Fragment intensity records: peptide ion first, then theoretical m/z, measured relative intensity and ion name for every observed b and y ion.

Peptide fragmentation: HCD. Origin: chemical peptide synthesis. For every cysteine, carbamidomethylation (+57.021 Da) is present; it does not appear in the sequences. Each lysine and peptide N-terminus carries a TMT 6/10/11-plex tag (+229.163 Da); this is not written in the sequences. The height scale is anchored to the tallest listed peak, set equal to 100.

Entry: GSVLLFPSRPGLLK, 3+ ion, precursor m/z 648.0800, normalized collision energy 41
[
287.19 → 13 (b1)
374.22 → 28 (b2)
376.28 → 39 (y1)
378.76 → 5 (y5(2+))
456.81 → 2 (y6(2+))
473.29 → 54 (b3)
489.36 → 23 (y2)
548.86 → 16 (y8(2+))
586.38 → 100 (b4)
593.86 → 11 (b9(2+))
602.44 → 10 (y3)
622.39 → 7 (y9(2+))
659.47 → 16 (y4)
678.93 → 13 (y10(2+))
699.46 → 94 (b5)
727.44 → 7 (b12(2+))
735.47 → 15 (y11(2+))
756.52 → 82 (y5)
783.98 → 4 (b13(2+))
785.01 → 7 (y12(2+))
828.52 → 6 (y13(2+))
846.53 → 42 (b6)
943.58 → 1 (b7)
1030.61 → 4 (b8)
1096.70 → 20 (y8)
1243.77 → 13 (y9)
1356.86 → 9 (y10)
1469.94 → 4 (y11)
]

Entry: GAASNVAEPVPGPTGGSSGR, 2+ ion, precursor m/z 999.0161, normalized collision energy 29
[
175.12 → 7 (y1)
232.14 → 3 (y2)
287.19 → 7 (b1)
319.17 → 3 (y3)
358.23 → 17 (b2)
406.20 → 3 (y4)
429.27 → 16 (b3)
463.23 → 3 (y5)
516.30 → 12 (b4)
520.25 → 5 (y6)
630.34 → 26 (b5)
718.35 → 9 (y8)
729.41 → 38 (b6)
775.37 → 4 (y9)
800.45 → 32 (b7)
872.42 → 100 (y10)
929.49 → 90 (b8)
971.49 → 3 (y11)
1026.54 → 15 (b9)
1068.54 → 95 (y12)
1125.61 → 73 (b10)
1197.59 → 23 (y13)
1268.62 → 37 (y14)
1279.68 → 6 (b12)
1367.69 → 11 (y15)
1481.73 → 11 (y16)
1568.77 → 12 (y17)
1639.80 → 8 (y18)
]

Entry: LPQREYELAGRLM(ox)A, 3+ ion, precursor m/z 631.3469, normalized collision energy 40
[
237.09 → 7 (y2)
343.25 → 100 (b1)
362.74 → 24 (b4(2+))
427.26 → 12 (b5(2+))
440.31 → 5 (b2)
508.79 → 7 (b6(2+))
563.30 → 10 (y5)
568.37 → 20 (b3)
573.31 → 54 (b7(2+))
629.85 → 33 (b8(2+))
634.33 → 10 (y6)
665.37 → 29 (b9(2+))
693.88 → 29 (b10(2+))
747.42 → 7 (y7)
775.39 → 8 (y13(2+))
876.46 → 4 (y8)
]

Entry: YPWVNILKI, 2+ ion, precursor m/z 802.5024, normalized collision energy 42
[
393.23 → 100 (b1)
489.36 → 51 (y2)
490.29 → 15 (b2)
602.44 → 39 (y3)
676.37 → 21 (b3)
715.53 → 9 (y4)
775.43 → 10 (b4)
829.57 → 34 (y5)
889.48 → 25 (b5)
928.64 → 12 (y6)
1002.56 → 10 (b6)
1211.77 → 26 (y8)
]

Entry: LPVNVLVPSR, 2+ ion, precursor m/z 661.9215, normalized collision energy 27
[
175.12 → 5 (y1)
343.25 → 100 (b1)
359.20 → 11 (y3)
458.27 → 2 (y4)
490.80 → 4 (y9(2+))
539.38 → 1 (b3)
571.36 → 2 (y5)
752.49 → 2 (b5)
784.47 → 1 (y7)
865.57 → 2 (b6)
964.64 → 6 (b7)
980.59 → 30 (y9)
]